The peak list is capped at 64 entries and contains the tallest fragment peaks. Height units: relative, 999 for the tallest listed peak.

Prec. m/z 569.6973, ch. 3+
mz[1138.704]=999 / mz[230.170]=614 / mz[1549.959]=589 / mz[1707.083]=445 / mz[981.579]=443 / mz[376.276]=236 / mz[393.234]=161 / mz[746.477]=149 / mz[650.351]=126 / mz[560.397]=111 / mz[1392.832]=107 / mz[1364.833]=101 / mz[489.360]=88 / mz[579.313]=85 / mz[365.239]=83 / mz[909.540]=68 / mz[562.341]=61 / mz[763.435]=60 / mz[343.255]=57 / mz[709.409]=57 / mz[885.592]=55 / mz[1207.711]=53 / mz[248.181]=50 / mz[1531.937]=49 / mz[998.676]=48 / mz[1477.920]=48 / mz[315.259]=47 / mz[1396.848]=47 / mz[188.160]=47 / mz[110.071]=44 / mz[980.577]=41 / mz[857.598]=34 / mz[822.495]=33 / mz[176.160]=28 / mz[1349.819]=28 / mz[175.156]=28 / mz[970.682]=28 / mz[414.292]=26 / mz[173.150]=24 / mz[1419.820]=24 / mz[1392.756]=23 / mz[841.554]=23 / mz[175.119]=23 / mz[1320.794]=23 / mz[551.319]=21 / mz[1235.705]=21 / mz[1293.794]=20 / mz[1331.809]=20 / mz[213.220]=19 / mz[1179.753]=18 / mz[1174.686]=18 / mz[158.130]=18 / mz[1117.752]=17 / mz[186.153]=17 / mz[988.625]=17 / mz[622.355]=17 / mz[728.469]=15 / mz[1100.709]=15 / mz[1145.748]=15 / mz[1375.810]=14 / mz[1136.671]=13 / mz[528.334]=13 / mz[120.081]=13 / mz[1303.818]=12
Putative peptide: (+229.16)-IANK(+229.16)LFGEK(+229.16)
Match probability: 90%
Alternative assignments: n/a
Molecular formula: C71[13C]12H138N15[15N]3O19
Intensity explained: 34%
Cleavages seen: 7 of 8
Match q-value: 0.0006
Order not fixed by the main ion series: G7-E8
Fragment ions: cleaved tag = 230.170 | precursor = 1707.083 | y1 = 376.276 | y8 = 1364.833 | y3 = 562.341 | b1 = 343.255 | y4 = 709.409 | b4 = 885.592 | b5 = 998.676 | a1 = 315.259 | a4 = 857.598 | y5 = 822.495 | a5 = 970.682 | b2 = 414.292 | y7 = 1293.794 | b8 = 1331.809 | y6 = 1179.753 | a6 = 1117.752 | b6 = 1145.748 | b3 = 528.334 | Imm-F = 120.081 | a8 = 1303.818

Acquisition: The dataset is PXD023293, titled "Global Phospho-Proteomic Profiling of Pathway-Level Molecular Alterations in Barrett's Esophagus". Species: Homo sapiens. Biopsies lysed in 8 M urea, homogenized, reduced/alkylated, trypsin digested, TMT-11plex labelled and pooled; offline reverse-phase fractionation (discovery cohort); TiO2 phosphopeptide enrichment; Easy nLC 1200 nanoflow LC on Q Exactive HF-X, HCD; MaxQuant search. Proteolysis: trypsin. Acquisition was done on Q Exactive HF-X. Note that fragments of known charge are reported as if singly charged.